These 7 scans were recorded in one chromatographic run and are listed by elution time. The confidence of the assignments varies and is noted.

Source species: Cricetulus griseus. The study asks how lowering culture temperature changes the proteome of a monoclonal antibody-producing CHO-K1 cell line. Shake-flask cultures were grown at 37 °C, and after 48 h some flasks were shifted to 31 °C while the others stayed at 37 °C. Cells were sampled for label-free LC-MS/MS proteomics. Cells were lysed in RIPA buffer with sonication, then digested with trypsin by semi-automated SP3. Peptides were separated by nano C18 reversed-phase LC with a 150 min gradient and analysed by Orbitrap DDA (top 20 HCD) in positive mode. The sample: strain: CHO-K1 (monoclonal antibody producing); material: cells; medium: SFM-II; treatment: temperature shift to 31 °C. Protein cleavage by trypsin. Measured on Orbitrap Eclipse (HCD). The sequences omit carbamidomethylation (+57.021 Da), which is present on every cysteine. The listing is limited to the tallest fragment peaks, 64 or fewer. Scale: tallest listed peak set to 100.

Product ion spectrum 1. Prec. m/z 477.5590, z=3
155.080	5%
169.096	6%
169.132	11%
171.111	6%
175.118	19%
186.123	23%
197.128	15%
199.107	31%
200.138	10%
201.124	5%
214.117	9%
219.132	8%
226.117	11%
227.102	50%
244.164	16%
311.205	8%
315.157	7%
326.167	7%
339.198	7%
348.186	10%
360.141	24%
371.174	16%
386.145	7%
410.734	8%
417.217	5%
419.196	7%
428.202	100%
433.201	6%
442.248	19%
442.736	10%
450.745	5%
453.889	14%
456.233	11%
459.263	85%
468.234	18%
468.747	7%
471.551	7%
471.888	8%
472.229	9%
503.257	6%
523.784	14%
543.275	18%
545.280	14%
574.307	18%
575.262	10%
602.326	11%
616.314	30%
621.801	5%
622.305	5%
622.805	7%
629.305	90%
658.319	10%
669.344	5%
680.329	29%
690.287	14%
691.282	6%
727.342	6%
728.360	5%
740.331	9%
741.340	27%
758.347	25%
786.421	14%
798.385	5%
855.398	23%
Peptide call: AKIDDPTDSKPED (medium, 80%); or something unlisted (very low, 20%)
Ion assignments:
155.080	5% ?
169.096	6% ?
169.132	11% ?
171.111	6% ?
175.118	19% ?
186.123	23% ?
197.128	15% ?
199.107	31% ?
200.138	10% b2
201.124	5% ?
214.117	9% ?
219.132	8% ?
226.117	11% ?
227.102	50% ?
244.164	16% ?
311.205	8% ?
315.157	7% ?
326.167	7% ?
339.198	7% ?
348.186	10% ?
360.141	24% y3
371.174	16% ?
386.145	7% ?
410.734	8% ?
417.217	5% ?
419.196	7% ?
428.202	100% ?
433.201	6% ?
442.248	19% ?
442.736	10% ?
450.745	5% ?
453.889	14% ?
456.233	11% ?
459.263	85% ?
468.234	18% ?
468.747	7% ?
471.551	7% prec-H2O+++
471.888	8% prec-NH3+++
472.229	9% b9++
503.257	6% ?
523.784	14% ?
543.275	18% b5
545.280	14% ?
574.307	18% ?
575.262	10% y5
602.326	11% ?
616.314	30% ?
621.801	5% ?
622.305	5% ?
622.805	7% ?
629.305	90% ?
658.319	10% ?
669.344	5% ?
680.329	29% y12++
690.287	14% y6
691.282	6% ?
727.342	6% ?
728.360	5% ?
740.331	9% ?
741.340	27% ?
758.347	25% ?
786.421	14% ?
798.385	5% ?
855.398	23% ?

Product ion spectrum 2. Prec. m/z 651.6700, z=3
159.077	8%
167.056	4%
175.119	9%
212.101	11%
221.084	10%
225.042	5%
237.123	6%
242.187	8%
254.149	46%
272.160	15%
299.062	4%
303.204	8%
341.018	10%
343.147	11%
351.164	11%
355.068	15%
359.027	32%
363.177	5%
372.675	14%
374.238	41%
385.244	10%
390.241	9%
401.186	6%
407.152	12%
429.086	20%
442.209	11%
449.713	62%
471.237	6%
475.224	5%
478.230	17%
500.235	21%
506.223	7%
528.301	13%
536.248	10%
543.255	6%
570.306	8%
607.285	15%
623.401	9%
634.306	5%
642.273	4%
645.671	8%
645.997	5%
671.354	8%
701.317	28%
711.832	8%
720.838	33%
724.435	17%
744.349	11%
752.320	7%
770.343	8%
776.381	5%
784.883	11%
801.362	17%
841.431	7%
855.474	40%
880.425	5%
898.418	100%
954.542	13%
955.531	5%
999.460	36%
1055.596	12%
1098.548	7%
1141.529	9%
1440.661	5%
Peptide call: GTLLKPNMVTPGHACTQK (high, 99%)
Modifications: only the fixed ones; Intensity explained: 65%; Stretches of unproven order: G1-T2, P6-N7, C15-K18
Ion assignments:
159.077	8% b2
167.056	4% ?
175.119	9% ?
212.101	11% int. PN
221.084	10% ?
225.042	5% ?
237.123	6% ?
242.187	8% int. LK
254.149	46% b3-H2O
272.160	15% b3
299.062	4% ?
303.204	8% ?
341.018	10% ?
343.147	11% ?
351.164	11% ?
355.068	15% ?
359.027	32% ?
363.177	5% int. PGHA
372.675	14% y6++
374.238	41% ?
385.244	10% b4
390.241	9% ?
401.186	6% y7++
407.152	12% ?
429.086	20% ?
442.209	11% int. PNMV
449.713	62% y8++
471.237	6% int. KPNM
475.224	5% ?
478.230	17% ?
500.235	21% y9++
506.223	7% ?
528.301	13% b10++
536.248	10% y4
543.255	6% int. PNMVT
570.306	8% ?
607.285	15% y5
623.401	9% ?
634.306	5% ?
642.273	4% ?
645.671	8% prec-H2O+++
645.997	5% prec-NH3+++
671.354	8% ?
701.317	28% ?
711.832	8% y13-H2O++
720.838	33% y13++
724.435	17% b7
744.349	11% y6
752.320	7% ?
770.343	8% ?
776.381	5% y14-NH3++
784.883	11% y14++
801.362	17% y7
841.431	7% y15++
855.474	40% b8
880.425	5% ?
898.418	100% y8
954.542	13% b9
955.531	5% ?
999.460	36% y9
1055.596	12% b10
1098.548	7% y10
1141.529	9% ?
1440.661	5% y13

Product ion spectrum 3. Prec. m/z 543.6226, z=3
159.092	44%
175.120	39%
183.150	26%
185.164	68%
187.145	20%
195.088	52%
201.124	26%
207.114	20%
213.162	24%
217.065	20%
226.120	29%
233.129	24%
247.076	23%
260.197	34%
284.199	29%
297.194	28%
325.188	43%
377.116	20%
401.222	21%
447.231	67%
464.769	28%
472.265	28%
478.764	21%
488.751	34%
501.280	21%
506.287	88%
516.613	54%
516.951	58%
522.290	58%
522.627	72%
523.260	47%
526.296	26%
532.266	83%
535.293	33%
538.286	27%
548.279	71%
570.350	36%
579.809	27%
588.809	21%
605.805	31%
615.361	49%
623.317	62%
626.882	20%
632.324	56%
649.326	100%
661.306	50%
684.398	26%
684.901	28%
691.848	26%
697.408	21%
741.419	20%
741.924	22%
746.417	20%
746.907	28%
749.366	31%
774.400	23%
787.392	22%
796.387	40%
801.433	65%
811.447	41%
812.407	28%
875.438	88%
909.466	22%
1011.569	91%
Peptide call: M(ox)NDIKPIWQRPSK (high, 99%)
Modifications: oxidation on M1; Intensity explained: 25%; Stretches of unproven order: I4-K5, P6-I7, Q9-K13
Ion assignments:
159.092	44% immonium W
175.120	39% ?
183.150	26% ?
185.164	68% ?
187.145	20% ?
195.088	52% ?
201.124	26% ?
207.114	20% ?
213.162	24% ?
217.065	20% ?
226.120	29% ?
233.129	24% ?
247.076	23% ?
260.197	34% ?
284.199	29% ?
297.194	28% ?
325.188	43% ?
377.116	20% b3
401.222	21% y6++
447.231	67% ?
464.769	28% ?
472.265	28% ?
478.764	21% ?
488.751	34% ?
501.280	21% ?
506.287	88% y8++
516.613	54% ?
516.951	58% ?
522.290	58% prec-CH4SO+++
522.627	72% prec-CH4SO+++ iso1
523.260	47% ?
526.296	26% ?
532.266	83% ?
535.293	33% ?
538.286	27% ?
548.279	71% ?
570.350	36% ?
579.809	27% ?
588.809	21% ?
605.805	31% ?
615.361	49% y5
623.317	62% ?
626.882	20% y10++
632.324	56% ?
649.326	100% ?
661.306	50% ?
684.398	26% y11++
684.901	28% y11++ iso1
691.848	26% ?
697.408	21% ?
741.419	20% y12++
741.924	22% y12++ iso1
746.417	20% ?
746.907	28% ?
749.366	31% ?
774.400	23% ?
787.392	22% ?
796.387	40% ?
801.433	65% y6
811.447	41% ?
812.407	28% ?
875.438	88% ?
909.466	22% ?
1011.569	91% y8

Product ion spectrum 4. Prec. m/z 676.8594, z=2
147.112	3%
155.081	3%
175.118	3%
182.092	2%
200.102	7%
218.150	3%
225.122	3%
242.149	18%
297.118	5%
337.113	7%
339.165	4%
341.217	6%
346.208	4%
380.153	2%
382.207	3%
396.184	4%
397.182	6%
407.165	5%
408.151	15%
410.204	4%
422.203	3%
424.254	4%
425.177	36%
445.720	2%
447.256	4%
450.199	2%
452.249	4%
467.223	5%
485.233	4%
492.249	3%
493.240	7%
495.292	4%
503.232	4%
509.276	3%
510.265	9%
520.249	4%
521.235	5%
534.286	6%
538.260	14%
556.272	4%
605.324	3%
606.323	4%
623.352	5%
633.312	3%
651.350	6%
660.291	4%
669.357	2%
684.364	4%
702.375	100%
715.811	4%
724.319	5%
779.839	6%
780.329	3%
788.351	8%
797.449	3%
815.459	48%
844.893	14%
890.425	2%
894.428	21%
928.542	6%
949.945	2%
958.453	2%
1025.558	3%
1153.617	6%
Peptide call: GAAQN(-nh3)IIPASTGAAK (low, 60%); or GAAQ(-nh3)NIIPASTGAAK (very low, 15%); or something unlisted (very low, 25%)
Too few site-determining ions to place the modification firmly.
Ion assignments, assuming the first:
147.112	3% y1
155.081	3% ?
175.118	3% ?
182.092	2% b3-H2O
200.102	7% b3
218.150	3% y2
225.122	3% ?
242.149	18% ?
297.118	5% int. AQN(-nh3)
337.113	7% ?
339.165	4% int. QN(-nh3)I
341.217	6% ?
346.208	4% y4
380.153	2% ?
382.207	3% ?
396.184	4% ?
397.182	6% a5
407.165	5% b5-H2O
408.151	15% b5-NH3
410.204	4% int. AQN(-nh3)I
422.203	3% ?
424.254	4% ?
425.177	36% b5
445.720	2% ?
447.256	4% y5
450.199	2% ?
452.249	4% int. QN(-nh3)II
467.223	5% ?
485.233	4% int. PASTGA
492.249	3% ?
493.240	7% ?
495.292	4% ?
503.232	4% ?
509.276	3% ?
510.265	9% a6
520.249	4% b6-H2O
521.235	5% b6-NH3
534.286	6% y6
538.260	14% b6
556.272	4% ?
605.324	3% y7
606.323	4% ?
623.352	5% a7
633.312	3% ?
651.350	6% b7
660.291	4% ?
669.357	2% ?
684.364	4% y8-H2O
702.375	100% y8
715.811	4% ?
724.319	5% ?
779.839	6% ?
780.329	3% ?
788.351	8% ?
797.449	3% y9-H2O
815.459	48% y9
844.893	14% ?
890.425	2% ?
894.428	21% ?
928.542	6% y10
949.945	2% ?
958.453	2% ?
1025.558	3% y11
1153.617	6% y12

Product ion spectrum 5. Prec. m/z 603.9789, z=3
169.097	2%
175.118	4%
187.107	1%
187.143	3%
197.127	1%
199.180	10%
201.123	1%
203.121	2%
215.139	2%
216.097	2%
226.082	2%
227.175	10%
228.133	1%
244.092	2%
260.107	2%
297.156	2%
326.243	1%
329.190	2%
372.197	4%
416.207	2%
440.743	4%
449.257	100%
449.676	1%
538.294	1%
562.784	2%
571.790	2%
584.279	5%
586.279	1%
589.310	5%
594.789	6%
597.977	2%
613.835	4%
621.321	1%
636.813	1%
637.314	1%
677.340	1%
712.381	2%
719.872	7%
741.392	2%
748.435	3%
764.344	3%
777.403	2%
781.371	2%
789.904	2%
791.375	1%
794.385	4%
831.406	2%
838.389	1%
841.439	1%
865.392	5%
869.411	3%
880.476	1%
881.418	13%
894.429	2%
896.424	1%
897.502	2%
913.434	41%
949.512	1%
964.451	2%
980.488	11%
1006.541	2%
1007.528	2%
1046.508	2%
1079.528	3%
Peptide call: TNRPDTLDPALMRPGR (fairly high, 90%)
Modifications: none; Intensity explained: 60%; Stretches of unproven order: T1-N2, P4-D5, T6-D8, P9-R13
Ion assignments:
169.097	2% int. PA
175.118	4% y1
187.107	1% ?
187.143	3% int. TL-CO
197.127	1% int. TL-H2O
199.180	10% ?
201.123	1% ?
203.121	2% ?
215.139	2% int. TL
216.097	2% b2
226.082	2% ?
227.175	10% ?
228.133	1% ?
244.092	2% ?
260.107	2% ?
297.156	2% ?
326.243	1% ?
329.190	2% y3
372.197	4% b3
416.207	2% ?
440.743	4% y8-NH3++
449.257	100% y8++
449.676	1% ?
538.294	1% ?
562.784	2% ?
571.790	2% ?
584.279	5% b5
586.279	1% ?
589.310	5% ?
594.789	6% ?
597.977	2% prec-H2O+++
613.835	4% y11++
621.321	1% ?
636.813	1% ?
637.314	1% ?
677.340	1% ?
712.381	2% y6-NH3
719.872	7% y13++
741.392	2% ?
748.435	3% ?
764.344	3% ?
777.403	2% ?
781.371	2% b7-NH3
789.904	2% b14++
791.375	1% ?
794.385	4% ?
831.406	2% ?
838.389	1% ?
841.439	1% ?
865.392	5% ?
869.411	3% ?
880.476	1% y8-NH3
881.418	13% ?
894.429	2% ?
896.424	1% ?
897.502	2% y8
913.434	41% b8
949.512	1% ?
964.451	2% ?
980.488	11% ?
1006.541	2% ?
1007.528	2% ?
1046.508	2% ?
1079.528	3% ?

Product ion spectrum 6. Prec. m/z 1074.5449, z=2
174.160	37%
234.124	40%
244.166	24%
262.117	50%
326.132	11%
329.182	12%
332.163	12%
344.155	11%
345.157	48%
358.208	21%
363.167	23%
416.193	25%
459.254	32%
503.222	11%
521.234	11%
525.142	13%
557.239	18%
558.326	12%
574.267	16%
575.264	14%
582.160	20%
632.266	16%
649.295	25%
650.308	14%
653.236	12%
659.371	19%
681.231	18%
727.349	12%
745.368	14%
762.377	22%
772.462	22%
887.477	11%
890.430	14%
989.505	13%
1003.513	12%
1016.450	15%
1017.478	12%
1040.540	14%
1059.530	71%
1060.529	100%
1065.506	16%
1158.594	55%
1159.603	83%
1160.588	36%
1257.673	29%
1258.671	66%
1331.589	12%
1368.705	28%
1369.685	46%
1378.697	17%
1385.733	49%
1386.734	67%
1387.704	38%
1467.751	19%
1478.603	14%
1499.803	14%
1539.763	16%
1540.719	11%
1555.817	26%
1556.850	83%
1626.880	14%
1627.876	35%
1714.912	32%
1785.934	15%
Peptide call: NFTASAGIQVVGDDLTVTNPK isolated at M+1 (fairly high, 85%); or something unlisted (very low, 15%)
Modifications: none; Intensity explained: 64%; Stretches of unproven order: N1-F2, A4-S5, G12-D13, P20-K21
Ion assignments:
174.160	37% ?
234.124	40% a2
244.166	24% y2
262.117	50% b2
326.132	11% ?
329.182	12% int. SAGI
332.163	12% ?
344.155	11% ?
345.157	48% b3-H2O
358.208	21% y3
363.167	23% b3
416.193	25% b4-H2O
459.254	32% y4
503.222	11% b5-H2O
521.234	11% b5
525.142	13% ?
557.239	18% ?
558.326	12% y5
574.267	16% b6-H2O
575.264	14% ?
582.160	20% ?
632.266	16% b7-NH3
649.295	25% b7
650.308	14% ?
653.236	12% ?
659.371	19% y6
681.231	18% ?
727.349	12% ?
745.368	14% ?
762.377	22% b8
772.462	22% y7
887.477	11% y8
890.430	14% b9
989.505	13% b10
1003.513	12% ?
1016.450	15% ?
1017.478	12% ?
1040.540	14% ?
1059.530	71% y10
1060.529	100% y10 iso1
1065.506	16% ?
1158.594	55% y11
1159.603	83% y11 iso1
1160.588	36% ?
1257.673	29% y12
1258.671	66% y12 iso1
1331.589	12% ?
1368.705	28% y13-NH3
1369.685	46% ?
1378.697	17% ?
1385.733	49% y13
1386.734	67% y13 iso1
1387.704	38% ?
1467.751	19% ?
1478.603	14% ?
1499.803	14% ?
1539.763	16% ?
1540.719	11% ?
1555.817	26% y15
1556.850	83% ?
1626.880	14% y16
1627.876	35% y16 iso1
1714.912	32% ?
1785.934	15% ?

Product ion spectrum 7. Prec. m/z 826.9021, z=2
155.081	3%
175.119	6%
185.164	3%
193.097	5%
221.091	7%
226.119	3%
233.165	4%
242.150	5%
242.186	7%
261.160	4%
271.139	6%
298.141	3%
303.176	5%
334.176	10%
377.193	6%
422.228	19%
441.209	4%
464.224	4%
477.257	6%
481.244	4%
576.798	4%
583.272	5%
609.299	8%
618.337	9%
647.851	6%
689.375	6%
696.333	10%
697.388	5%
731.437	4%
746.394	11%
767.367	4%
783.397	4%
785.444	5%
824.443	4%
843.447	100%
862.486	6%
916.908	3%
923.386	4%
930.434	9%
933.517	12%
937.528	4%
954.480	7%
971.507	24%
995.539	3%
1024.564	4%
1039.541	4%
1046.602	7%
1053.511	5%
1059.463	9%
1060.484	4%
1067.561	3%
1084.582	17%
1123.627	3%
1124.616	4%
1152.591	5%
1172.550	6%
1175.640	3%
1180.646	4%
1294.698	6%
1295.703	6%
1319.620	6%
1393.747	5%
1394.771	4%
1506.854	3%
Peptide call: GYIFLEYASPAHAVD (high, 99%)
Modifications: none; Intensity explained: 17%; Stretches of unproven order: G1-Y2, P10-A11, H12-D15
Ion assignments:
155.081	3% ?
175.119	6% ?
185.164	3% ?
193.097	5% a2
221.091	7% b2
226.119	3% ?
233.165	4% ?
242.150	5% ?
242.186	7% ?
261.160	4% ?
271.139	6% ?
298.141	3% ?
303.176	5% ?
334.176	10% b3
377.193	6% ?
422.228	19% ?
441.209	4% y4
464.224	4% ?
477.257	6% ?
481.244	4% b4
576.798	4% ?
583.272	5% ?
609.299	8% y6
618.337	9% ?
647.851	6% ?
689.375	6% ?
696.333	10% y7
697.388	5% ?
731.437	4% ?
746.394	11% ?
767.367	4% y8
783.397	4% ?
785.444	5% ?
824.443	4% ?
843.447	100% ?
862.486	6% ?
916.908	3% ?
923.386	4% ?
930.434	9% y9
933.517	12% ?
937.528	4% ?
954.480	7% ?
971.507	24% ?
995.539	3% ?
1024.564	4% ?
1039.541	4% ?
1046.602	7% ?
1053.511	5% ?
1059.463	9% y10
1060.484	4% ?
1067.561	3% ?
1084.582	17% ?
1123.627	3% ?
1124.616	4% ?
1152.591	5% ?
1172.550	6% y11
1175.640	3% ?
1180.646	4% ?
1294.698	6% ?
1295.703	6% ?
1319.620	6% y12
1393.747	5% ?
1394.771	4% ?
1506.854	3% ?